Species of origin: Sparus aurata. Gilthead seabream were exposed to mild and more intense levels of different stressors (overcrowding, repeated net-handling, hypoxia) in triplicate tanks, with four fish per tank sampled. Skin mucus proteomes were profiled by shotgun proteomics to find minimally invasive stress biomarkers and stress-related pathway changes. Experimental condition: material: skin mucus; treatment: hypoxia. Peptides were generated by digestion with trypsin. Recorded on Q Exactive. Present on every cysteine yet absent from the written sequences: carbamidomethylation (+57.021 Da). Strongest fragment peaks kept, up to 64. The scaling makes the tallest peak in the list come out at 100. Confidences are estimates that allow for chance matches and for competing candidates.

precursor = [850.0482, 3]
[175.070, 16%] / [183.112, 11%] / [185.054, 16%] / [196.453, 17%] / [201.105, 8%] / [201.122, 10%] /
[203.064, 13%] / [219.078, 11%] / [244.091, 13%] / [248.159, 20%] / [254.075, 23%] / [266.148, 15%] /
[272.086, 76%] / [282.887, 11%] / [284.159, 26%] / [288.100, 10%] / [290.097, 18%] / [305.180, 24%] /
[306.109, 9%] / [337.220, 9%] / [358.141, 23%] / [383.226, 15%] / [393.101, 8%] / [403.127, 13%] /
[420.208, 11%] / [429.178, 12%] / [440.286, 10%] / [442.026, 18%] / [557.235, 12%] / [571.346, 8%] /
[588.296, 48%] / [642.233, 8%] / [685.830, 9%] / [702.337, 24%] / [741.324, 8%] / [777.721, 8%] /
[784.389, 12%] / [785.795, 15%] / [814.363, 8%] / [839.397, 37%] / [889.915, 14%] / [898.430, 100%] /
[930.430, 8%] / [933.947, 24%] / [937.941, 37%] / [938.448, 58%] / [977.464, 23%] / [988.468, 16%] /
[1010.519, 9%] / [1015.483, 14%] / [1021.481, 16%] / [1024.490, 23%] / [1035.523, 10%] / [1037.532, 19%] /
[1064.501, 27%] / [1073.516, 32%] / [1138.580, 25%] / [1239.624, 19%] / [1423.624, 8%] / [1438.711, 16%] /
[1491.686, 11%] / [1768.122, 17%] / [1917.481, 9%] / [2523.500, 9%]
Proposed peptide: DSSMSSSAPMEAQTTVVHNPADGTK, probability 99%
Molecular formula: C102H166N30O42S2; Calculated monoisotopic mass: 2547.1217 Da; Mass error: +0.4 ppm; Protein's organism: Sparus aurata; Observed mass: 2547.123 Da; Order not shown by the fragments: D1-S2, P9-M10, A12-Q13, P20-A21, T24-K25
Matched peaks:
[175.070, 16%] "a2" / [183.112, 11%] "internal TV-18" / [185.054, 16%] "b2-18" / [196.453, 17%] "n/a" / [201.105, 8%] "n/a" / [201.122, 10%] "internal TV" /
[203.064, 13%] "b2" / [219.078, 11%] "internal SM" / [244.091, 13%] "internal ADG" / [248.159, 20%] "y2" / [254.075, 23%] "n/a" / [266.148, 15%] "n/a" /
[272.086, 76%] "b3-18" / [282.887, 11%] "n/a" / [284.159, 26%] "n/a" / [288.100, 10%] "internal SSM-18" / [290.097, 18%] "b3" / [305.180, 24%] "y3" /
[306.109, 9%] "internal SSM" / [337.220, 9%] "n/a" / [358.141, 23%] "internal PME" / [383.226, 15%] "n/a" / [393.101, 8%] "n/a" / [403.127, 13%] "b4-18" /
[420.208, 11%] "y4" / [429.178, 12%] "internal APME" / [440.286, 10%] "n/a" / [442.026, 18%] "n/a" / [557.235, 12%] "internal PMEAQ" / [571.346, 8%] "n/a" /
[588.296, 48%] "y6" / [642.233, 8%] "n/a" / [685.830, 9%] "n/a" / [702.337, 24%] "y7" / [741.324, 8%] "n/a" / [777.721, 8%] "n/a" /
[784.389, 12%] "y15^2" / [785.795, 15%] "n/a" / [814.363, 8%] "n/a" / [839.397, 37%] "y8" / [889.915, 14%] "y17-17^2" / [898.430, 100%] "y17^2" /
[930.430, 8%] "n/a" / [933.947, 24%] "y18^2" / [937.941, 37%] "n/a" / [938.448, 58%] "n/a" / [977.464, 23%] "y19^2" / [988.468, 16%] "n/a" /
[1010.519, 9%] "n/a" / [1015.483, 14%] "n/a" / [1021.481, 16%] "n/a" / [1024.490, 23%] "n/a" / [1035.523, 10%] "n/a" / [1037.532, 19%] "y10" /
[1064.501, 27%] "y21^2" / [1073.516, 32%] "n/a" / [1138.580, 25%] "y11" / [1239.624, 19%] "y12" / [1423.624, 8%] "n/a" / [1438.711, 16%] "y14" /
[1491.686, 11%] "n/a" / [1768.122, 17%] "n/a" / [1917.481, 9%] "n/a" / [2523.500, 9%] "n/a"